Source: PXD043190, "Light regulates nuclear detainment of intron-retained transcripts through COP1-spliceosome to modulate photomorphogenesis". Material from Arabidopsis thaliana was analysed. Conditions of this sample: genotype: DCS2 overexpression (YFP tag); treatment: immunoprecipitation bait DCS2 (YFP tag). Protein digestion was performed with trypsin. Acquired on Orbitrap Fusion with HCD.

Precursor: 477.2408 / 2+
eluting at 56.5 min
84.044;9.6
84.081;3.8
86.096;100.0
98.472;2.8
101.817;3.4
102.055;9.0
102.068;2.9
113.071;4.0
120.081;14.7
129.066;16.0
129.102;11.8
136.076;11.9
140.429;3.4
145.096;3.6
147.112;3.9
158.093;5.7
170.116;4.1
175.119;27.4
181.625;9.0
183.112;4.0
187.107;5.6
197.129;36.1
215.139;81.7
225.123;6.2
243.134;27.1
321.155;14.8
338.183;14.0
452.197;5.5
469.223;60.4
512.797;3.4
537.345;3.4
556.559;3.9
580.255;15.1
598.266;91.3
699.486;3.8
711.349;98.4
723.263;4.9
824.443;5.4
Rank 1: EILEMYR
Posterior probability: 0.99
PTMs: none | Precursor mass error: -1.8 ppm | Explained intensity: 79% | Bonds covered: 5 of 6 | Precursor neutral mass: 952.467 Da | Stretches of unproven order: E1-I2
Assigned peaks: 84.044 immonium E-H2O | 86.096 immonium L/I | 102.055 a1 | 136.076 immonium Y | 158.093 y1-NH3 | 175.119 y1 | 215.139 a2 | 225.123 b2-H2O | 243.134 b2 | 321.155 y2-NH3 | 338.183 y2 | 452.197 y3-NH3 | 469.223 y3 | 580.255 y4-H2O | 598.266 y4 | 711.349 y5